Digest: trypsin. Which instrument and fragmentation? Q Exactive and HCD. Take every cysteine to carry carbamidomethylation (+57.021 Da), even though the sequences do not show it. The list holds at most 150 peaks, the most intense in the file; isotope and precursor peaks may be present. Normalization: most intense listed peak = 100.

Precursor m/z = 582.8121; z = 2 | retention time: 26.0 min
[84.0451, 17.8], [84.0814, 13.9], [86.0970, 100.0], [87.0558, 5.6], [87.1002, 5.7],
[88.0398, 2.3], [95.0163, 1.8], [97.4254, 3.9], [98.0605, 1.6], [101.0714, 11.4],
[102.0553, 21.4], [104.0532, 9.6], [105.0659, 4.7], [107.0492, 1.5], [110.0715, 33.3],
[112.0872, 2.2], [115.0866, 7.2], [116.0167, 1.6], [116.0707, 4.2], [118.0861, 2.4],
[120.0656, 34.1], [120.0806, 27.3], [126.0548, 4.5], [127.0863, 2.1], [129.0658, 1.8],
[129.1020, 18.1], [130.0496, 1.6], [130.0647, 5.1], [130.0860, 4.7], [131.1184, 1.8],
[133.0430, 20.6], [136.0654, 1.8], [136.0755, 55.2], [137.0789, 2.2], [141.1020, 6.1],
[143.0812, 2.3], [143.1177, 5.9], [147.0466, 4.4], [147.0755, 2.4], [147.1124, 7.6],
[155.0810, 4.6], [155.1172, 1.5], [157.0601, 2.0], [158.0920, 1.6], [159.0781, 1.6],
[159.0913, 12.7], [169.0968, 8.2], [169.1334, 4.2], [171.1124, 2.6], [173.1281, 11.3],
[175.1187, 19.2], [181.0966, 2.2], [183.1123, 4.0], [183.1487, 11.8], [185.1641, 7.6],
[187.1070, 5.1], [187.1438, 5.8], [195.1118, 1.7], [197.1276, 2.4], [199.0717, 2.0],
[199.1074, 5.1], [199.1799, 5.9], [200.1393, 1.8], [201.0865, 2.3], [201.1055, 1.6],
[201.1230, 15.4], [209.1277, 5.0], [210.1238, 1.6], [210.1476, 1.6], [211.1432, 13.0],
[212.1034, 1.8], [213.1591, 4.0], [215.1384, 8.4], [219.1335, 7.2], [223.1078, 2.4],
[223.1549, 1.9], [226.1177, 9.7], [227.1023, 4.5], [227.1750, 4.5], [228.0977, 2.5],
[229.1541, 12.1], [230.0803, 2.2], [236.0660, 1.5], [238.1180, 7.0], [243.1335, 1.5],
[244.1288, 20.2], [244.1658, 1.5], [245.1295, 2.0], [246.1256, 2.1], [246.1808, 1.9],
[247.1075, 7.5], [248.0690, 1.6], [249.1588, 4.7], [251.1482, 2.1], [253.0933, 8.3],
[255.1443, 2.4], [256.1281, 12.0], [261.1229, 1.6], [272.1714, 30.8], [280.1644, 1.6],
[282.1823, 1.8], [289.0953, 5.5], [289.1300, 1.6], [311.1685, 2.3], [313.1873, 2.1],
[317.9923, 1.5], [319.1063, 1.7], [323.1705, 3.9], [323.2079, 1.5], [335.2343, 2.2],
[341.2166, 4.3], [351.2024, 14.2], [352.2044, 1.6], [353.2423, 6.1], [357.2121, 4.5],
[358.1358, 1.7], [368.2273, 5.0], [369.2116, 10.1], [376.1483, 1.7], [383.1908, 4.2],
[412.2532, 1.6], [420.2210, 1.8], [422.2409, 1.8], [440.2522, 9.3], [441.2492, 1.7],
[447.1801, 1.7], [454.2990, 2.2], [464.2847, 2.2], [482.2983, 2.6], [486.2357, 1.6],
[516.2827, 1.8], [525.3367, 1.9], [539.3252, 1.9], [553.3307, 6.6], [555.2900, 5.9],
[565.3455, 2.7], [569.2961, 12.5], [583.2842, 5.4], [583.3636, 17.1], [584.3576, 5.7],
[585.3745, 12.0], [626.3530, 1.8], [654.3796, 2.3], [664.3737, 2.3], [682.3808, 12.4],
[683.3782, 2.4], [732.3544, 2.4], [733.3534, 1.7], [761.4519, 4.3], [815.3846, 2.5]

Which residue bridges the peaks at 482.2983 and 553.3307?
Between the peaks lies a gap of 71.0324, matching alanine (A), for which the residue mass is 71.0371.

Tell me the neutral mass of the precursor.
1163.610 Da, from (m/z − 1.00728) × 2.

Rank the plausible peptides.
LPASLAEYTVT - near certain

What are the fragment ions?
* 86.0970 = immonium L/I
* 136.0755 = immonium Y
* 120.0656 = y1+
* 102.0553 = y1-H2O+
* 84.0451 = immonium E-H2O
* 201.1230 = y2-H2O+
* 351.2024 = b4-H2O+
* 211.1432 = b2+
* 569.2961 = int(PASLAE)
* 682.3808 = b7+
* 256.1281 = int(PAS)
* 183.1487 = a2+
* 369.2116 = b4+
* 440.2522 = int(PASLA)
* 219.1335 = y2+
* 238.1180 = int(PAS-H2O)
* 553.3307 = b6+
* 87.1002 = immonium L/I M+1
* 341.2166 = a4+
* 482.2983 = b5+
* 683.3782 = b7+ M+1
* 654.3796 = a7+
* 664.3737 = b7-H2O+
* 137.0789 = immonium Y M+1
* 464.2847 = b5-H2O+
* 454.2990 = a5+
* 525.3367 = a6+
* 282.1823 = b3+
* 352.2044 = b4-H2O+ M+1

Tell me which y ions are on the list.
y1 and y2.

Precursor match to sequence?
By calculation the m/z is 582.8110, which means an error of +1.9 ppm.

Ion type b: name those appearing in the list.
b2, b3, b4, b5, b6 and b7.